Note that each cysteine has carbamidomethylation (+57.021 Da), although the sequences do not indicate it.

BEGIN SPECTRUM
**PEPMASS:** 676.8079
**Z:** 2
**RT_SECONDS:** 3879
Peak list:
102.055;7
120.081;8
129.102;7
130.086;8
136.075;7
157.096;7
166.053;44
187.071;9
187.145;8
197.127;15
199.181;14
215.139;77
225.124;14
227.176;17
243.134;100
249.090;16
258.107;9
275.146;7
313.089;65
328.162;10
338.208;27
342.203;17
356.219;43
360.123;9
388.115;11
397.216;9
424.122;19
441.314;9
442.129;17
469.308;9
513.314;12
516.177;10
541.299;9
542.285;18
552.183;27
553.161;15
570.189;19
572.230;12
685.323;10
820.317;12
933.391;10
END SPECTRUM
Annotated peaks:
y1 +M(+15.99): 166.053
y2 +M(+15.99): 313.089
y3 +E: 442.129
y4 +Q: 570.189
b2 +EL: 243.134
b3 +L: 356.219
b4 +L: 469.308
y2-CH4SO: 249.090
y3-H2O: 424.122
y4-H2O: 552.183
y4-NH3: 553.161
y7-CH4SO: 820.317
b2-H2O: 225.124
b3-H2O: 338.208
a1: 102.055
a2: 215.139
int DA: 187.071
int LL-CO: 199.181
int LL: 227.176
int QE: 258.107
int AQQ: 328.162
int LLD: 342.203
Sequence: ELLLDAQQEM(+15.99)M(+15.99) - 99%
Monoisotopic mass: 1351.6000 Da | Intensity explained: 76% | Cleavages seen: 7 of 10 | Measured neutral mass: 1351.601 Da

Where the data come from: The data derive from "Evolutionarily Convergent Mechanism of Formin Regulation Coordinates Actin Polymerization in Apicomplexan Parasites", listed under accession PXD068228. Sample origin: Toxoplasma gondii ME49. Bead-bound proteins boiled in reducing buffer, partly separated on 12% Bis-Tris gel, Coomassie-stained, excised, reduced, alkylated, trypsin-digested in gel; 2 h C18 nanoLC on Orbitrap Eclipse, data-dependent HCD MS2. The sample: strain: ME49; extract: in-gel tryptic digest. The peptides come from proteins digested with trypsin. Instrument for these spectra: Orbitrap Eclipse.